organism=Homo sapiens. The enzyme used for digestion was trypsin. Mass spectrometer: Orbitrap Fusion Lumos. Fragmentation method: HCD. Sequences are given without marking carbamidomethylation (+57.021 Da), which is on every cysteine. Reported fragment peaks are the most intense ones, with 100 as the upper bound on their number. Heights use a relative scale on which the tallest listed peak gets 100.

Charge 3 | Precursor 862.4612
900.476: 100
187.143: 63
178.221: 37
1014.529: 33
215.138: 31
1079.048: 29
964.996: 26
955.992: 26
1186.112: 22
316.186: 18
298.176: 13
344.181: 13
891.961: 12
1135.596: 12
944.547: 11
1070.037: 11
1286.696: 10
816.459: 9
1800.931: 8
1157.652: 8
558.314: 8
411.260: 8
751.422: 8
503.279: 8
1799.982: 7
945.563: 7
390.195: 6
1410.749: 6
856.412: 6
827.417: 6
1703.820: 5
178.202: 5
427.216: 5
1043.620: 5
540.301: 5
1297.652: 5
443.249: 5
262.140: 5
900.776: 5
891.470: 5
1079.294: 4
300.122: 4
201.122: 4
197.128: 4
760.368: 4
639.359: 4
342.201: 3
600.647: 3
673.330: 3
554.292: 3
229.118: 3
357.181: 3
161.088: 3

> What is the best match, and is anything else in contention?
TITLEVEPSDTIENVKAK(+114.04)IQDK - 95%

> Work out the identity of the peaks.
262.14: y2, 390.20: y3, 503.28: y4, 816.46: y6, 944.55: y7, 1043.62: y8, 1157.65: y9, 1286.70: y10, 900.48: y15^2, 965.00: y16^2, 1014.53: y17^2, 1079.05: y18^2, 1135.60: y19^2, 1186.11: y20^2, 215.14: b2, 316.19: b3, 558.31: b5, 891.47: y15-18^2, 891.96: y15-17^2, 955.99: y16-18^2, 1070.04: y18-18^2, 197.13: b2-18, 298.18: b3-18, 411.26: b4-18, 540.30: b5-18, 639.36: b6-18, 187.14: a2, 201.12: int(EV-28), 229.12: int(EV), 342.20: int(LEV), 344.18: int(TLE), 443.25: int(TLEV)

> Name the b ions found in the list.
b2, b3 and b5.

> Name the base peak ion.
m/z: 900.476 | Ion: y15^2 | Description: the last 15 residues (PSDTIENVKAKIQDK), charge 2+